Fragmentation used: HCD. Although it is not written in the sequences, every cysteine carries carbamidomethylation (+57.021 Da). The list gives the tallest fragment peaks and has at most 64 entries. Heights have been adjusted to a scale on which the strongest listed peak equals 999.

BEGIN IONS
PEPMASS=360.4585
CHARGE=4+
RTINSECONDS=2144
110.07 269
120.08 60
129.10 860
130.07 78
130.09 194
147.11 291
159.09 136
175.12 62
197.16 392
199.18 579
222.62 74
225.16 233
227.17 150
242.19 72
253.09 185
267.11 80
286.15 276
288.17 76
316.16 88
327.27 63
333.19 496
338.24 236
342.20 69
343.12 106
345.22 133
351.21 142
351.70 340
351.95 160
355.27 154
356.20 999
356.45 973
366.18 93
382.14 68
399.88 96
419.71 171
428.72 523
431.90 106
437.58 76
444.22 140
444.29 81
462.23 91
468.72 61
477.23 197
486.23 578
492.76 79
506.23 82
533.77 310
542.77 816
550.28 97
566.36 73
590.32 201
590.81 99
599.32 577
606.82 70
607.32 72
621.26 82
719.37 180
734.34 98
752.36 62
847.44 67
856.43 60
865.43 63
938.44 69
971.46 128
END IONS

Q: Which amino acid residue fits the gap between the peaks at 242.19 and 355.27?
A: The two peaks differ by 113.08; this matches leucine or isoleucine (L/I), residue mass 113.08.

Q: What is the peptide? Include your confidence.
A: KILLDHEKEWK
Certainty: 0.99
Also possible: none

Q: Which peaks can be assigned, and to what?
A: 110.07 imm(H), 129.10 y1-H2O, 130.09 y1-NH3, 147.11 y1, 159.09 imm(W), 199.18 int(IL-CO), 222.62 y3-H2O++, 225.16 b2-NH3, 227.17 int(IL), 242.19 b2, 253.09 int(DH), 267.11 int(HE), 286.15 y6+++, 316.16 y2-NH3, 327.27 a3, 333.19 y2, 338.24 b3-NH3, 355.27 b3, 356.20 precursor-NH3++++, 356.45 precursor-NH3++++ isotope, 366.18 int(LDH), 382.14 int(DHE), 399.88 y9+++, 419.71 y6-H2O++, 428.72 y6++, 437.58 y10+++, 444.22 y3-H2O, 462.23 y3, 477.23 y7-H2O++, 486.23 y7++, 533.77 y8-H2O++, 542.77 y8++, 566.36 b5-NH3, 599.32 y9++, 719.37 y5, 856.43 y6, 971.46 y7

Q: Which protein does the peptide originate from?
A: Arginine--tRNA ligase, cytoplasmic (RARS1, P54136), residues 563 to 573.

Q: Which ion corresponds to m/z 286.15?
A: At m/z 286.15: y6+++, corresponding to the last 6 residues (HEKEWK), charge 3+.

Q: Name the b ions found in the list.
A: b2 and b3.